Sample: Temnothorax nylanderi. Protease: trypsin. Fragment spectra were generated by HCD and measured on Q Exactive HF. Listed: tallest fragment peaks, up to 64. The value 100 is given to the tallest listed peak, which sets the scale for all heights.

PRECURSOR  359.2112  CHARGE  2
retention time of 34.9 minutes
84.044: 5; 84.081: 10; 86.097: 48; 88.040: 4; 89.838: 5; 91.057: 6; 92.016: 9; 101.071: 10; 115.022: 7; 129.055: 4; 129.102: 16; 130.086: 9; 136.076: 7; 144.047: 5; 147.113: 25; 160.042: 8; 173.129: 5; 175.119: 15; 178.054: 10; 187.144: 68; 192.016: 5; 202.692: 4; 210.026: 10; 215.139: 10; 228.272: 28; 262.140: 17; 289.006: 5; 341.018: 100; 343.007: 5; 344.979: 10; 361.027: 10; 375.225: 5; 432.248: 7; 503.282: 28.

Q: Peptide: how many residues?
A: It has 7 residues.

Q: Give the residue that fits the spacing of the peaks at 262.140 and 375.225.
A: Taking the difference yields 113.085, in agreement with leucine or isoleucine (L/I), residue mass 113.084.

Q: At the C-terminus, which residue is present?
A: Lysine, K.

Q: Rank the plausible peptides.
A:
#1 TLAGLDK: secure, 99%

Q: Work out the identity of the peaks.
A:
a2	187.144
imm. L/I	86.097
y5	503.282
y1	147.113
y2	262.140
y1-H2O	129.102
imm. K-NH3	84.081
b2	215.139
y1-NH3	130.086
y4	432.248
y3	375.225
imm. D	88.040

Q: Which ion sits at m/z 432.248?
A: The peak at m/z 432.248 is the ion y4, which here means the last 4 residues (GLDK), charge 1+.

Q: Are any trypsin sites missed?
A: None.